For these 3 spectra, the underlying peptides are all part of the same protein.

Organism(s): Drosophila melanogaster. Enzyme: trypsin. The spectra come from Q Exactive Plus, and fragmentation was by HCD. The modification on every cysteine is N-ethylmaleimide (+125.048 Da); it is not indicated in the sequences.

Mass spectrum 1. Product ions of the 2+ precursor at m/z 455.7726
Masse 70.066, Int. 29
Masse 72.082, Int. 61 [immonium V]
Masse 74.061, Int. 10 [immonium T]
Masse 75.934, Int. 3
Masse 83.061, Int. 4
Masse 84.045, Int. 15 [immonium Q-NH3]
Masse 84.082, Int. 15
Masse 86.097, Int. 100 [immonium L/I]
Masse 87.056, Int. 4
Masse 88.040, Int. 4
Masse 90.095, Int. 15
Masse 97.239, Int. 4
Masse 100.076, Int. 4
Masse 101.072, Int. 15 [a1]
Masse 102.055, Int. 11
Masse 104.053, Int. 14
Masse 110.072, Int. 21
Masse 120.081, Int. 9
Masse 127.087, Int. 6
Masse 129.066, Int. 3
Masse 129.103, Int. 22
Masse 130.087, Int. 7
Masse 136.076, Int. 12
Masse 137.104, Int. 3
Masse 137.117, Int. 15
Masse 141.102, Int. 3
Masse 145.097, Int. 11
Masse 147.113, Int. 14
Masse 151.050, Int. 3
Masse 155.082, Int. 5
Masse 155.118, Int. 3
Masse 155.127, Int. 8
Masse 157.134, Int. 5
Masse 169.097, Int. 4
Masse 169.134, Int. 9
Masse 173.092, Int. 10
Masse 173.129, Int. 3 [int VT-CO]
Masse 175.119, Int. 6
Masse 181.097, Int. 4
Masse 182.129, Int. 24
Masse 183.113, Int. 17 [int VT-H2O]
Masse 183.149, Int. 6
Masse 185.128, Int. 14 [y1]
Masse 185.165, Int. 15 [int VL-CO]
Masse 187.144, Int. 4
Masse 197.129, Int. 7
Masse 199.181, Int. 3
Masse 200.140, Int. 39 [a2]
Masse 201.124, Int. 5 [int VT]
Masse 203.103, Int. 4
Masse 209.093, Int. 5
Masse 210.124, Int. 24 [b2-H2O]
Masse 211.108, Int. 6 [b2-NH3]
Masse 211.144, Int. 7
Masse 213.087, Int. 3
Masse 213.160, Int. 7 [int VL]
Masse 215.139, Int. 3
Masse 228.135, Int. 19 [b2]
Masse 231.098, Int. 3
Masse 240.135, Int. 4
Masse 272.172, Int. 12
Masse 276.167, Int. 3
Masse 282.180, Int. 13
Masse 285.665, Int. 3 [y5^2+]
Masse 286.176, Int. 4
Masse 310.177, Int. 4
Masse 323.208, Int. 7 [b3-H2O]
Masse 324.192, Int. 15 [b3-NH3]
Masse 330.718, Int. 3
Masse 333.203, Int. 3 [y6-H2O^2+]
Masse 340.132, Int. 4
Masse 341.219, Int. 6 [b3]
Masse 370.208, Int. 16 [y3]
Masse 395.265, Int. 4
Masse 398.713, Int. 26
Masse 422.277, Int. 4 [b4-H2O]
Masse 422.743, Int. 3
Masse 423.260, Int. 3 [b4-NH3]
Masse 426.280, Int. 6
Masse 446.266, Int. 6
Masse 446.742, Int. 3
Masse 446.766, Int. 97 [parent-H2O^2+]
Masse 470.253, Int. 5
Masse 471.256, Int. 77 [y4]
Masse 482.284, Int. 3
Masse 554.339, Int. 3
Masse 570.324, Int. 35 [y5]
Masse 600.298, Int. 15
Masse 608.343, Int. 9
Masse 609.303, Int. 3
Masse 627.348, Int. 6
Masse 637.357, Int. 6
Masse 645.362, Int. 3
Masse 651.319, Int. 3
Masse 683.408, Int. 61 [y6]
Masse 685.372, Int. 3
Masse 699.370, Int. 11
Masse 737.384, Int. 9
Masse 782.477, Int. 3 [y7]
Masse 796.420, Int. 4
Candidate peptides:
1. QVLVTGQR[Label:13C(6)15N(4)] 99%

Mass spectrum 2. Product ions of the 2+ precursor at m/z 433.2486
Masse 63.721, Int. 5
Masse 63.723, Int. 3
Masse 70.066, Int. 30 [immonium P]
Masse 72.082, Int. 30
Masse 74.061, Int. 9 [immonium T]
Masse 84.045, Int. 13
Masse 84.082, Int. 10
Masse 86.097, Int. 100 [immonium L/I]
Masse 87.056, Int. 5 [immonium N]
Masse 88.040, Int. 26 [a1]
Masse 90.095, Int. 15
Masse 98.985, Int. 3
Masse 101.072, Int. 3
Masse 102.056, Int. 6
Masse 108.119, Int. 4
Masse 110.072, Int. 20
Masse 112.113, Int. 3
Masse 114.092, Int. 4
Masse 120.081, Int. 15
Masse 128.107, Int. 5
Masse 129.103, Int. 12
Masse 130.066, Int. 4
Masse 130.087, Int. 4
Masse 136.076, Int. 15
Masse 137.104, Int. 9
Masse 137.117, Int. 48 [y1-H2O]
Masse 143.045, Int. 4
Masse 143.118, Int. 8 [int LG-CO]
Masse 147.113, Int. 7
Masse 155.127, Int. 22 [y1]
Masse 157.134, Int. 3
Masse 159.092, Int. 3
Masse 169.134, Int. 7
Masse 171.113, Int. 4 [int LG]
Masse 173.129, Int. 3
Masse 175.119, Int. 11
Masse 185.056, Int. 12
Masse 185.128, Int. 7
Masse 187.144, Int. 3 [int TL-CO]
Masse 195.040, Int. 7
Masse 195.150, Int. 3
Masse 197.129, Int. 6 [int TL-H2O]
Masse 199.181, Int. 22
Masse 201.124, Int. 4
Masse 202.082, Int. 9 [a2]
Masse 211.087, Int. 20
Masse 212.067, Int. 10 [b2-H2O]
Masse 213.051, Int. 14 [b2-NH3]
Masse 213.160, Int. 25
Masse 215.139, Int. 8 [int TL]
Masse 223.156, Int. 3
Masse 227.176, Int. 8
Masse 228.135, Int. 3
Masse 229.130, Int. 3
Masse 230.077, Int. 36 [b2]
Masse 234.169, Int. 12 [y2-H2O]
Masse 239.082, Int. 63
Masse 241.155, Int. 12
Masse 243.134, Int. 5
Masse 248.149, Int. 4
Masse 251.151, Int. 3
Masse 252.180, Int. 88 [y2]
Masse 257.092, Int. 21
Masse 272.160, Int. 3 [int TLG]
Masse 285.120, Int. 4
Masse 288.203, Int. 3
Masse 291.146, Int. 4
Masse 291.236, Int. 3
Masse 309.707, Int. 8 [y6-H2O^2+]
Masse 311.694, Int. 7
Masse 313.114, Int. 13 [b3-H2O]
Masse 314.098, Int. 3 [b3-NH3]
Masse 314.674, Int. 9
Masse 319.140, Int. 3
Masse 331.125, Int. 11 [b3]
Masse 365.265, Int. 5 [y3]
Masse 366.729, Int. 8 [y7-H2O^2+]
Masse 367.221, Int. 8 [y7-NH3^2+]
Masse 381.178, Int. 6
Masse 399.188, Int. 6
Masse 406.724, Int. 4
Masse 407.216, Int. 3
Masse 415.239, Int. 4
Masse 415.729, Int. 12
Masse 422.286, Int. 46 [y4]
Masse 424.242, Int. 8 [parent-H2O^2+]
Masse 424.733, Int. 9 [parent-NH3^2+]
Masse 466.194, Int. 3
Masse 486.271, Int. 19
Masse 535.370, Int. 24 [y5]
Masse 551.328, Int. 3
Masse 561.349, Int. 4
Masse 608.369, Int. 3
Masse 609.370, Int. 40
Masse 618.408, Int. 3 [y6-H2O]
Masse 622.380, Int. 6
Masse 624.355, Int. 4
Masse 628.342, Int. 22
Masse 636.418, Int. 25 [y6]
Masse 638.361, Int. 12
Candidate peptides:
1. DNTLGLPK[Label:13C(6)15N(2)] 99%

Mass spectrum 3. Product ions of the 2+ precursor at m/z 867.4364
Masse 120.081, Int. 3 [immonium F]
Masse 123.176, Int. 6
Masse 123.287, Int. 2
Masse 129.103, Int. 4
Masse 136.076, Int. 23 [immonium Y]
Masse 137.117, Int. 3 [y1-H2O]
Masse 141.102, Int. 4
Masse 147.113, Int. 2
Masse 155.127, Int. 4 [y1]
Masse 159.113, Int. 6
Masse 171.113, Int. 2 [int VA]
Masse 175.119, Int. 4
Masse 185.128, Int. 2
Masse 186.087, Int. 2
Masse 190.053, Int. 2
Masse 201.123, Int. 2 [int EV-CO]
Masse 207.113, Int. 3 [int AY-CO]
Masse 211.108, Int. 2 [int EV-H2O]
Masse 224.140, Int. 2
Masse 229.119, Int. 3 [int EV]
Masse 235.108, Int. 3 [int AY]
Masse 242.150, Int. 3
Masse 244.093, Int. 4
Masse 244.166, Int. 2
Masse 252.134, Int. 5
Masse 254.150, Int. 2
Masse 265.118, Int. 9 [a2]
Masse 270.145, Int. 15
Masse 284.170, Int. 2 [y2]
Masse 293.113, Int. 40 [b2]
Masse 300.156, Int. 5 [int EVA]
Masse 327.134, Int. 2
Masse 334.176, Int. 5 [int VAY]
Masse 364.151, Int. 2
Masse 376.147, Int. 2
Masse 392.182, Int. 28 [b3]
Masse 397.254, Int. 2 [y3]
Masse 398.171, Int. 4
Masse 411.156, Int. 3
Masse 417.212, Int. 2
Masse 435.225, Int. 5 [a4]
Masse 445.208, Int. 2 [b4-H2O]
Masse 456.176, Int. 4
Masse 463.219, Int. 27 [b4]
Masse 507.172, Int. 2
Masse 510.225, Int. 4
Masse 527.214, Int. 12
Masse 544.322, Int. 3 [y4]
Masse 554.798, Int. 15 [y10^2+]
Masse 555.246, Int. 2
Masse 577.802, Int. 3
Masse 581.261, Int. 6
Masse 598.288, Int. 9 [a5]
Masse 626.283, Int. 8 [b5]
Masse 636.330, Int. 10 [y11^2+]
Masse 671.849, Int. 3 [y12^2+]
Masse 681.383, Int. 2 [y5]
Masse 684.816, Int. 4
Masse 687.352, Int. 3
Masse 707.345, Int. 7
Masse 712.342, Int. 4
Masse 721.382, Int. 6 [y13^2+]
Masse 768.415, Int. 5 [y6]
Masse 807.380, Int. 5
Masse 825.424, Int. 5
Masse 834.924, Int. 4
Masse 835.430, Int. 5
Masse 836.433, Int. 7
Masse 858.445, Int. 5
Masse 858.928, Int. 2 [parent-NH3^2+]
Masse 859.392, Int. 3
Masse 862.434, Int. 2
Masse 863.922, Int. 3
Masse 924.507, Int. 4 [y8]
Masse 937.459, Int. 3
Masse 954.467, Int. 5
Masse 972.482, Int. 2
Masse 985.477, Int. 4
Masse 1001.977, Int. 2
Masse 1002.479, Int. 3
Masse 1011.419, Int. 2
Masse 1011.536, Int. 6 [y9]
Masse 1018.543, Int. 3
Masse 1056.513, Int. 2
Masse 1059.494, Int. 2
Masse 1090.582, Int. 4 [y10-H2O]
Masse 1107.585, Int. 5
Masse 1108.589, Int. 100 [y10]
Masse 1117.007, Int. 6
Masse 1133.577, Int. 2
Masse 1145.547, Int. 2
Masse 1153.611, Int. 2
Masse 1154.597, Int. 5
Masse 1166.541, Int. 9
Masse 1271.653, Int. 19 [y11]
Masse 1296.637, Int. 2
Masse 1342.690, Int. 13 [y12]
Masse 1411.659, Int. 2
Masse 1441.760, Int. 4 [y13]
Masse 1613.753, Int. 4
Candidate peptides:
1. YEVAYPSGVSHFLEK[Label:13C(6)15N(2)] 99%

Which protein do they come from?
Mitochondrial-processing peptidase subunit alpha (Mppa, Q7K3W2).

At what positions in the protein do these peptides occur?
YEVAYPSGVSHFLEK (127-141), DNTLGLPK (243-250), QVLVTGQR (482-489).

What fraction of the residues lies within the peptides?
Together they cover 31 out of 556 residues (6%).